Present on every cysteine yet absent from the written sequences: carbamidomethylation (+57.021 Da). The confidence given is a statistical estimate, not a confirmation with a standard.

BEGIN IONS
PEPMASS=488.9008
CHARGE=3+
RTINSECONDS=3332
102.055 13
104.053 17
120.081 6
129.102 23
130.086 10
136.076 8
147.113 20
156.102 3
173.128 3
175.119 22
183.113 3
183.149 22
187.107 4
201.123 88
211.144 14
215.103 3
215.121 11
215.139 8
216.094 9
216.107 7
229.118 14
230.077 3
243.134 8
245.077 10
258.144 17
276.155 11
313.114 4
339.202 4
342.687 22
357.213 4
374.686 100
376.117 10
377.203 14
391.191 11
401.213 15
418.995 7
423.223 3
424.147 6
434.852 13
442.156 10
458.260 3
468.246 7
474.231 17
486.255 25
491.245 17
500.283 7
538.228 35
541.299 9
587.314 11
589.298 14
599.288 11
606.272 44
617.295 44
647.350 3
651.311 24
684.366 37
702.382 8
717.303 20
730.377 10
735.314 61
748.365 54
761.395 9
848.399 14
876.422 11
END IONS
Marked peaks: 147.113 = y1 +K | 276.155 = y2 +E | 377.203 = y3 +T | 491.245 = y4 +N | 606.272 = y5 +D | 735.314 = y6 +E | 848.399 = y7 +L | 357.213 = b3 +KLD | 486.255 = b4 +E | 617.295 = b5 +M | 730.377 = b6 +L | 129.102 = y1-H2O | 130.086 = y1-NH3 | 258.144 = y2-H2O | 717.303 = y6-H2O | 339.202 = b3-H2O | 468.246 = b4-H2O | 599.288 = b5-H2O | 458.260 = a4 | 589.298 = a5 | 702.382 = a6 | 376.117 = int(DEM) | 102.055 = Imm-E | 104.053 = Imm-M
Suggested sequence: KLDEMLEDNTEK
Confidence in the match: 0.99
Other possibilities: none close
Calculated mass: 1463.6814 Da; Mass error: -0.5 ppm; Explained intensity: 39%; Backbone bonds with an ion: 9 of 11; Precursor neutral mass: 1463.681 Da; Stretches of unproven order: K1-D3

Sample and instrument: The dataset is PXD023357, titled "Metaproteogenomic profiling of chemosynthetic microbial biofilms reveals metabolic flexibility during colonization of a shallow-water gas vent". Proteins were digested with trypsin.